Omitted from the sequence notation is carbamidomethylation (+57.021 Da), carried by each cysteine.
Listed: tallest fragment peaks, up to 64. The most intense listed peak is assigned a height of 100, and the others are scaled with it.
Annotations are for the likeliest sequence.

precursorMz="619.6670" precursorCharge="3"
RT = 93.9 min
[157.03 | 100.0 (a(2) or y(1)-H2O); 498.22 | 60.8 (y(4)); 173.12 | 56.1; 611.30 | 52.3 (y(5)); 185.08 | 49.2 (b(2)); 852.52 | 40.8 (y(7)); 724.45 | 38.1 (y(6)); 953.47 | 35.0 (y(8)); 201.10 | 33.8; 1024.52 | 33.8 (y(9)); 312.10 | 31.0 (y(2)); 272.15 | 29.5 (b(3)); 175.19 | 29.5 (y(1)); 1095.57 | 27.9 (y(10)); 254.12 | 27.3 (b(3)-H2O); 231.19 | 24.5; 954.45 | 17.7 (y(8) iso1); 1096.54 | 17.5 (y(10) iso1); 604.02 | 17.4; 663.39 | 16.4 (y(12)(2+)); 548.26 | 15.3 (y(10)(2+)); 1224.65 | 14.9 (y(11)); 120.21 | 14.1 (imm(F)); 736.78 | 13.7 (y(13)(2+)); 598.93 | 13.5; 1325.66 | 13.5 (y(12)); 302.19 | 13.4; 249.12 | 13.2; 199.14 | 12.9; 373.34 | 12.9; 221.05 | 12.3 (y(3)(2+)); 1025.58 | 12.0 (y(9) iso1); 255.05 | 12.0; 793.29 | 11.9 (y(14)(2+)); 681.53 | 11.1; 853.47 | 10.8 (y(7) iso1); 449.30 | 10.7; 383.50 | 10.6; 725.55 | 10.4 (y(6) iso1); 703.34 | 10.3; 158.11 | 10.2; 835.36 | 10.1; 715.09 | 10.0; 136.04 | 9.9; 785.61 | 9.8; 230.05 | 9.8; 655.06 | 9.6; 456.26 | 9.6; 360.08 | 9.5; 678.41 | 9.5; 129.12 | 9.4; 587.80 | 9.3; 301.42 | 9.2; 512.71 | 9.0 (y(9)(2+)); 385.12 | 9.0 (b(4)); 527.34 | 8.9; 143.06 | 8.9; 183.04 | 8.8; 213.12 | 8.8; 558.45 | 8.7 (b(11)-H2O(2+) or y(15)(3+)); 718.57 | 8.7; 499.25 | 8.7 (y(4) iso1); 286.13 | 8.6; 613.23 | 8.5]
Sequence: ALSLFTEAATQLIGEHR, probability 99%
Mods: none
Chemical formula: C82H133N23O26
Calculated mass: 1855.9792 Da
Error: -0.0 ppm
Bond coverage: 15 of 16
Protein's organism: Mycolicibacterium smegmatis
Precursor neutral mass: 1855.979 Da

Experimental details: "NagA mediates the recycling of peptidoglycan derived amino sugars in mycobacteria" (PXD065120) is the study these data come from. Species sampled: Mycolicibacterium smegmatis. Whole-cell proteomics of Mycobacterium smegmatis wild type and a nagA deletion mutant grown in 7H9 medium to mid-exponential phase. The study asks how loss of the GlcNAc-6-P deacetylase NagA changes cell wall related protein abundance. Experimental condition: material: whole cells; medium: Middlebrook 7H9; time: mid-exponential phase (OD600 0.8); genotype: wild type. Enzymatic digestion was performed using trypsin. Acquisition instrument: Orbitrap Fusion. Expect fragment mass errors of up to 0.5 m/z.